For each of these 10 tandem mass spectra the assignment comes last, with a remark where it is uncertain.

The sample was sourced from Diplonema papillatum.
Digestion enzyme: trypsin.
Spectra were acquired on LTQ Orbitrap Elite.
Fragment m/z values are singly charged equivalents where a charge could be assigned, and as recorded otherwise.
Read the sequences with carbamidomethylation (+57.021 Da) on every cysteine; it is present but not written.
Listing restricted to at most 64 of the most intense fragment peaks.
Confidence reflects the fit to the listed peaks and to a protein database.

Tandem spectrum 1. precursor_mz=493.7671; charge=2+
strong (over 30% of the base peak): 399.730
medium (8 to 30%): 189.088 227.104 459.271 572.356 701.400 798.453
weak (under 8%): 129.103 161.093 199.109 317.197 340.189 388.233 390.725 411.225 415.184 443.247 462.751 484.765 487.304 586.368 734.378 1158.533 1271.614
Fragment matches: 161.093 a2, 189.088 b2, 199.109 internal PE-CO, 227.104 internal PE, 317.197 y3, 340.189 internal PEI, 388.233 y4, 390.725 y8-H2O(2+), 399.730 y8(2+), 411.225 internal PEIA, 415.184 b4, 443.247 y9(2+), 459.271 y5, 484.765 parent-H2O(2+), 572.356 y6, 701.400 y7, 798.453 y8
Plausible peptides:
1. TSPEIAAAAR [near certain]

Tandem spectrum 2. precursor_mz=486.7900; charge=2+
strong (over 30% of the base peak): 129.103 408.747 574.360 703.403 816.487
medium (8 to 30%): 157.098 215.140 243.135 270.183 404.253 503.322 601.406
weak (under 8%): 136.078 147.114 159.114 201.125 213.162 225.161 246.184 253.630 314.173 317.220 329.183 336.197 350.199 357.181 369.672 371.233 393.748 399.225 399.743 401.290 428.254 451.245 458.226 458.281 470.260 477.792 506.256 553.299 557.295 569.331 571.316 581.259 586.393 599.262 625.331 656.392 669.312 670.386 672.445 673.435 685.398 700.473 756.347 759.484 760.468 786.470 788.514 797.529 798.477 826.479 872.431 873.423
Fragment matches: 129.103 a2, 147.114 y1, 157.098 b2, 213.162 internal VL, 215.140 internal LE-CO, 243.135 internal LE, 246.184 y2, 270.183 b3, 314.173 internal LEA, 317.220 y3, 329.183 internal AVSA, 371.233 a4, 399.225 b4, 399.743 y8-H2O(2+), 404.253 y4, 408.747 y8(2+), 458.281 y9(2+), 470.260 b5, 477.792 parent-H2O(2+), 503.322 y5, 569.331 b6, 574.360 y6, 685.398 y7-H2O, 703.403 y7, 798.477 y8-H2O, 816.487 y8, 826.479 b9
Plausible peptides:
1. GVLEAVSAVK [near certain]

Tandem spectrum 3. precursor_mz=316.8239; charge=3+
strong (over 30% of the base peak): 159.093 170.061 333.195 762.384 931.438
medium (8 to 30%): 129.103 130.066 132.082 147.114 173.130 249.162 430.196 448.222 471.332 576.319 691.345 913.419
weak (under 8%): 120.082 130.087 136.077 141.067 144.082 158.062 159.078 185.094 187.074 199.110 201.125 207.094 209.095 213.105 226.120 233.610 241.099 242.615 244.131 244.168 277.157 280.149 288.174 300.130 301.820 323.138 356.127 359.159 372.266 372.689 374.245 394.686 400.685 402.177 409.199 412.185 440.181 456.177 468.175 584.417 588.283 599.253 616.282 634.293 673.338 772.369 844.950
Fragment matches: 129.103 y1-H2O, 130.087 y1-NH3, 147.114 y1, 159.093 W immonium, 242.615 b4-NH3(2+), 280.149 y4-NH3(2+), 300.130 b5-NH3(2+), 333.195 y2, 359.159 internal DKD, 372.689 y6-H2O(2+), 430.196 internal ADKD, 448.222 y3, 576.319 y4, 588.283 a5, 599.253 b5-NH3, 616.282 b5, 673.338 y5-H2O, 691.345 y5, 762.384 y6
Plausible peptides:
1. WADKDWK [near certain]

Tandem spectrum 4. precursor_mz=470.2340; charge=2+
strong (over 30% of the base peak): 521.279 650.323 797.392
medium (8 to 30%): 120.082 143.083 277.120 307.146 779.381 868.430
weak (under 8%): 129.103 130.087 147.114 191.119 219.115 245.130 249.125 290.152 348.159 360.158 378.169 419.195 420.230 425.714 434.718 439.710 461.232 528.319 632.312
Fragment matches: 120.082 F immonium, 129.103 y1-H2O, 130.087 y1-NH3, 143.083 b2, 147.114 y1, 191.119 internal AF-CO, 219.115 internal AF, 249.125 internal FE-CO, 277.120 internal FE, 290.152 b3, 307.146 y2, 348.159 internal AFE, 360.158 internal FET-H2O, 378.169 internal FET, 419.195 b4, 420.230 y3, 425.714 y7-H2O(2+), 434.718 y7(2+), 461.232 parent-H2O(2+), 521.279 y4, 632.312 y5-H2O, 650.323 y5, 779.381 y6-H2O, 797.392 y6, 868.430 y7
Plausible peptides:
1. AAFETLCK [near certain]

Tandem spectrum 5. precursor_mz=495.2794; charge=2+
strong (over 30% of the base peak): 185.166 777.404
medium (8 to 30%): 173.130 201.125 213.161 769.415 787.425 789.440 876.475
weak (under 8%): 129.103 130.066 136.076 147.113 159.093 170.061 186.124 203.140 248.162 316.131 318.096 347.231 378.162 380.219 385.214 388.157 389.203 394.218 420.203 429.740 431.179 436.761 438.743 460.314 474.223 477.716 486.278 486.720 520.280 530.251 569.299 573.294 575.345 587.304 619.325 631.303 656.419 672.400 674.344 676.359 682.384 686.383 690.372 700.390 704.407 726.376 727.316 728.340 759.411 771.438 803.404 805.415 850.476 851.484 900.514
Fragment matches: 129.103 y1-H2O, 147.113 y1, 173.130 internal VT-CO, 185.166 a2, 201.125 internal VT, 213.161 b2, 248.162 y2, 318.096 internal SDD, 347.231 y3, 389.203 y7(2+), 429.740 y8-H2O(2+), 431.179 internal SDDI, 438.743 y8(2+), 460.314 y4, 486.278 parent-H2O(2+), 530.251 b5, 575.345 y5, 690.372 y6, 777.404 y7, 876.475 y8
Plausible peptides:
1. LVSDDIVTK [near certain]

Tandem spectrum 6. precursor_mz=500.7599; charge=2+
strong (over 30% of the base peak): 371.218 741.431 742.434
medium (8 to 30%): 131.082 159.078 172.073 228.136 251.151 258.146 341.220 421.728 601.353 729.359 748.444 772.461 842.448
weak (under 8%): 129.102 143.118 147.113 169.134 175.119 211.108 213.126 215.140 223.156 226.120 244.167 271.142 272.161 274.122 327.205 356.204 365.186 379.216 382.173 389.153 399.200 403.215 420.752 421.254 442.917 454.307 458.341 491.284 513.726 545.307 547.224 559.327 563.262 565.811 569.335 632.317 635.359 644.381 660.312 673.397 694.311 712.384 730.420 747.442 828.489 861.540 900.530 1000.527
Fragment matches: 129.102 y1-H2O, 131.082 a2, 147.113 y1, 159.078 b2, 244.167 y2, 272.161 b3, 341.220 y3, 365.186 y6(2+), 389.153 internal ICD, 421.728 y7(2+), 454.307 y4, 547.224 b5, 569.335 y5, 660.312 b6, 729.359 y6, 842.448 y7
Plausible peptides:
1. SAICDIPPK [near certain]

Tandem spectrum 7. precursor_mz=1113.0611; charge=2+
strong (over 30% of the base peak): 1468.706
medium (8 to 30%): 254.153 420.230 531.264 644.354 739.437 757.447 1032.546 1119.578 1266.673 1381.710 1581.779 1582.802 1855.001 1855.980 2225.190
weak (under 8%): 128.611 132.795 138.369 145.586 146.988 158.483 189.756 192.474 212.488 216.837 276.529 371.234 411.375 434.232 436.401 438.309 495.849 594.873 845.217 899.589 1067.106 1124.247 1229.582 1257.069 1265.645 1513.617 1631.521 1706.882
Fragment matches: 254.153 b3-H2O, 1381.710 y11
Plausible peptides:
1. GITWKEETLM(ox)EYLENPKK [toss-up]

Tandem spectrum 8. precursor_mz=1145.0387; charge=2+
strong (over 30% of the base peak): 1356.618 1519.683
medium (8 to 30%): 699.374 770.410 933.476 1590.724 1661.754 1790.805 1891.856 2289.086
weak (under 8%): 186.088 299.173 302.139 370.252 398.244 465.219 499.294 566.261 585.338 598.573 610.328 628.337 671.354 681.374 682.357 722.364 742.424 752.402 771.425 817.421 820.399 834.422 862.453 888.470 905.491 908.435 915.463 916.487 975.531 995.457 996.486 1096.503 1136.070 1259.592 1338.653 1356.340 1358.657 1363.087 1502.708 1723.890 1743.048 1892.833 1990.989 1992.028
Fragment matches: 499.294 b4, 915.463 b8, 1259.592 y10, 1356.618 y11-H2O, 1790.805 y15, 2289.086 parent
Plausible peptides:
1. EQLKAVMDDFAAFVEKCCK [toss-up]

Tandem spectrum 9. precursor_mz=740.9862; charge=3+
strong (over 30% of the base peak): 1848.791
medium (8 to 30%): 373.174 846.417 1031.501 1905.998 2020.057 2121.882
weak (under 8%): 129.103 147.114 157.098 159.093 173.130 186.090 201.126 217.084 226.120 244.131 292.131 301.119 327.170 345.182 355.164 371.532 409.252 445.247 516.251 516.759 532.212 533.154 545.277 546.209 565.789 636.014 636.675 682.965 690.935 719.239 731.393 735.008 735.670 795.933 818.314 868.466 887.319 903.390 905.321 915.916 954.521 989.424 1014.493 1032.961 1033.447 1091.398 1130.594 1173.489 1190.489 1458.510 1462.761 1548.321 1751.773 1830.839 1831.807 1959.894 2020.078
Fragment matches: 129.103 a2, 147.114 y1, 157.098 b2, 159.093 W immonium, 186.090 internal GQ, 217.084 internal SE, 226.120 b3-H2O, 244.131 b3, 301.119 internal GQD, 345.182 a4, 355.164 b4-H2O, 373.174 b4, 409.252 y3, 516.251 y10(2+), 533.154 internal PCCD, 565.789 y11(2+), 731.393 y7, 846.417 y8, 887.319 b8-H2O, 905.321 b8, 989.424 y17(2+), 1031.501 y10, 1091.398 b9, 1848.791 y16, 2121.882 y19
Plausible peptides:
1. VGSEPCCDWVGQDGAGHYVK [near certain]

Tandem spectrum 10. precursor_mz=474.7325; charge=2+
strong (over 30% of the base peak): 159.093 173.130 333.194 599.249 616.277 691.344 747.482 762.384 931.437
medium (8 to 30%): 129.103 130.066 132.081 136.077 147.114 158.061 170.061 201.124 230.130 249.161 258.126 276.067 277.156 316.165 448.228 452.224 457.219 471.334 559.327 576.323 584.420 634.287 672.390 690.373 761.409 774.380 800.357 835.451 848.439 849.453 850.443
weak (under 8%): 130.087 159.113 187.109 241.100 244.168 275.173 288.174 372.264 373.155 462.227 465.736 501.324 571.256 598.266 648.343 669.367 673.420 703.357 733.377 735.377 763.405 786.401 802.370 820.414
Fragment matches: 129.103 y1-H2O, 130.087 y1-NH3, 147.114 y1, 159.093 W immonium, 230.130 a2, 258.126 b2, 316.165 y2-NH3, 333.194 y2, 373.155 b3, 448.228 y3, 465.736 parent-H2O(2+), 576.323 y4, 598.266 b5-H2O, 599.249 b5-NH3, 616.277 b5, 691.344 y5, 762.384 y6
Plausible peptides:
1. WADKDWK [near certain]